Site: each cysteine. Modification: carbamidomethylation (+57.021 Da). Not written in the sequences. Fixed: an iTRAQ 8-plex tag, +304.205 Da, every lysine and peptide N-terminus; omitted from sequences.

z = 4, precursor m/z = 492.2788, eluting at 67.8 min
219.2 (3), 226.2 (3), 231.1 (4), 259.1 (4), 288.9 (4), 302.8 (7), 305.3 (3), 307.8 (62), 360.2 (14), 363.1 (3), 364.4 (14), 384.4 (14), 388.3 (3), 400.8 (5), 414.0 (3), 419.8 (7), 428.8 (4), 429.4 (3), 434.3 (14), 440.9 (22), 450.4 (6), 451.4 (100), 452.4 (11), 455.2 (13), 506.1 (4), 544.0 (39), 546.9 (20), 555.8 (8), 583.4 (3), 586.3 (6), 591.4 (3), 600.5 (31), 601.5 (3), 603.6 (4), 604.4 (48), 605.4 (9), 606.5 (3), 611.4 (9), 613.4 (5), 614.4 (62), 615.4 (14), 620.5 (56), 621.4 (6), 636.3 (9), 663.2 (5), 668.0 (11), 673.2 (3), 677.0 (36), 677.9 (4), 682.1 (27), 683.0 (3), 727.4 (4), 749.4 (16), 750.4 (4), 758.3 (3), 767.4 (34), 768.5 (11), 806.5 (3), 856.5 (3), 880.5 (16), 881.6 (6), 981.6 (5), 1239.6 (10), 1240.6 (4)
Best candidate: EGLYITEEIYK [confident]
Elemental formula: C77[13C]14H144N18[15N]2O27
Calculated monoisotopic mass: 1965.0920 Da
Matched intensity: 83%
Fragment ions:
219.2 3 unknown
226.2 3 y1++
231.1 4 unknown
259.1 4 unknown
288.9 4 unknown
302.8 7 unknown
305.3 3 unknown
307.8 62 y2++
360.2 14 unknown
363.1 3 unknown
364.4 14 y3++
384.4 14 b4++
388.3 3 unknown
400.8 5 unknown
414.0 3 unknown
419.8 7 unknown
428.8 4 y4++
429.4 3 unknown
434.3 14 b1 or y1-NH3
440.9 22 b5++
450.4 6 unknown
451.4 100 y1
452.4 11 y1 isotope
455.2 13 unknown
506.1 4 unknown
544.0 39 y6++
546.9 20 b7-H2O++
555.8 8 b7++
583.4 3 unknown
586.3 6 b3-H2O
591.4 3 unknown
600.5 31 y7++
601.5 3 unknown
603.6 4 unknown
604.4 48 b3
605.4 9 b3 isotope
606.5 3 unknown
611.4 9 b8-H2O++
613.4 5 unknown
614.4 62 y2
615.4 14 y2 isotope
620.5 56 b8++
621.4 6 unknown
636.3 9 unknown
663.2 5 unknown
668.0 11 b9-H2O++
673.2 3 unknown
677.0 36 b9++
677.9 4 unknown
682.1 27 y8++
683.0 3 unknown
727.4 4 y3
749.4 16 b4-H2O or b10-H2O++
750.4 4 unknown
758.3 3 unknown
767.4 34 b4
768.5 11 b4 isotope
806.5 3 unknown
856.5 3 y4
880.5 16 b5
881.6 6 b5 isotope
981.6 5 b6
1239.6 10 b8
1240.6 4 b8 isotope

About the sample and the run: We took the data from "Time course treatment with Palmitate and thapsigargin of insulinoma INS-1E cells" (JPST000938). Sampled organism(s): Rattus rattus. Experimental condition: material: INS-1E insulinoma cells; strain: INS-1E. Digestion was done with trypsin. Fragmentation was carried out by CID, with LTQ Orbitrap Velos as the instrument. Fragments were measured at unit resolution, so match them within 0.5 m/z.